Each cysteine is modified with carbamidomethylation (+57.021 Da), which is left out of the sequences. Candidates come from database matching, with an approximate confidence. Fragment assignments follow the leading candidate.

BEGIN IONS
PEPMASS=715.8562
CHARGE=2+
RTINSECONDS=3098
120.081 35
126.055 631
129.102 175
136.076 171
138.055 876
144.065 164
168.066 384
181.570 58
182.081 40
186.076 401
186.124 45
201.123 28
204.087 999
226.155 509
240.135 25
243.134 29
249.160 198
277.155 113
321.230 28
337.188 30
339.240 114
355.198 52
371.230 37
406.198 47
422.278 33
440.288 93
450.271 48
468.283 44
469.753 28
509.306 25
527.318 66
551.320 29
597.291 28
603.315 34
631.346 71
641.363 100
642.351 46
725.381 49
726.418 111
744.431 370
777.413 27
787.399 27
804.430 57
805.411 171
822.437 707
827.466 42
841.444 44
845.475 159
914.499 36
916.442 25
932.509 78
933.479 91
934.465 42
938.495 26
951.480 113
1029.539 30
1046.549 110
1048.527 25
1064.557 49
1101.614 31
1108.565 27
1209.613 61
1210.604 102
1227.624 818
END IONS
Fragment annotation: {"136.076": "Y immonium", "138.055": "HexNAc fragment oxonium", "144.065": "HexNAc fragment oxonium", "168.066": "HexNAc-2H2O oxonium", "182.081": "y1", "186.076": "HexNAc-H2O oxonium", "204.087": "HexNAc oxonium", "226.155": "internal PK", "243.134": "internal LE", "249.160": "a2", "277.155": "b2", "337.188": "internal EPK-18", "339.240": "internal PKI", "355.198": "internal EPK", "406.198": "b3", "440.288": "internal PKIT", "468.283": "internal LEPK", "527.318": "internal PKITS", "597.291": "y5", "631.346": "b5", "641.363": "internal PKITSN", "725.381": "y6", "726.418": "b6-18", "744.431": "b6", "804.430": "y7-18", "805.411": "y7-17", "822.437": "y7", "827.466": "b7-18", "845.475": "b7", "914.499": "b8-18", "932.509": "b8", "951.480": "y8", "1046.549": "b9", "1064.557": "y9", "1227.624": "Y0"}
Candidate: YLEPKITSNY with O-linked sugar of composition HexNAc1 (+203.079 Da) (unlocalised), probability 0.90

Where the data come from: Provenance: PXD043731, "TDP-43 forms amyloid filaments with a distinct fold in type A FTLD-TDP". Sample origin: Homo sapiens. The digesting enzyme was chymotrypsin. The measurements used Orbitrap Eclipse as the mass spectrometer and HCD for fragmentation.